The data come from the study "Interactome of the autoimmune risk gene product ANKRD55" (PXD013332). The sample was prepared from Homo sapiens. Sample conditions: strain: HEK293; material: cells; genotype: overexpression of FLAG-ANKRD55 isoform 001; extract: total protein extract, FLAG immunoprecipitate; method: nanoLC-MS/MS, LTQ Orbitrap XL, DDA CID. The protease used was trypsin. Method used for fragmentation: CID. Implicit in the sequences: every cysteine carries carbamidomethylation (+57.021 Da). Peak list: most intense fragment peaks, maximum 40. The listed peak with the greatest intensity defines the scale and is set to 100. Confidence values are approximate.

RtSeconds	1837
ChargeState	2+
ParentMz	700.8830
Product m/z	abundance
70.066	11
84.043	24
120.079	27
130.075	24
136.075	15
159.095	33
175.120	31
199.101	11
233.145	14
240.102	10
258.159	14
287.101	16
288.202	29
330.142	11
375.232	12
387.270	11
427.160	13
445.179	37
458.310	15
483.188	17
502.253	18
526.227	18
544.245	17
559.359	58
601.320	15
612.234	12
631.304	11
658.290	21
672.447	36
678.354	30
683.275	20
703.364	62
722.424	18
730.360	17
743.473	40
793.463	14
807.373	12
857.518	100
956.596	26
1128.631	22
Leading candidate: ASNGDVNALTAVIR, 99%
Mods: none
Theoretical neutral mass: 1399.7419 Da
Mass error: +6.8 ppm
Backbone bonds with an ion: 11 of 13
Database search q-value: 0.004
From protein: Ankyrin repeat domain-containing protein 55 (ANKRD55, Q3KP44)
Protein positions: 35-48
Precursor neutral mass: 1399.751 Da
Explained peaks: 175.120 y(1) | 287.101 internal NGD | 288.202 y(2) | 330.142 b(4) | 387.270 y(3) | 427.160 b(5)-H2O | 458.310 y(4) | 526.227 b(6)-H2O | 544.245 b(6) | 559.359 y(5) | 658.290 b(7) | 672.447 y(6) | 743.473 y(7) | 857.518 y(8) | 956.596 y(9) | 1128.631 y(11)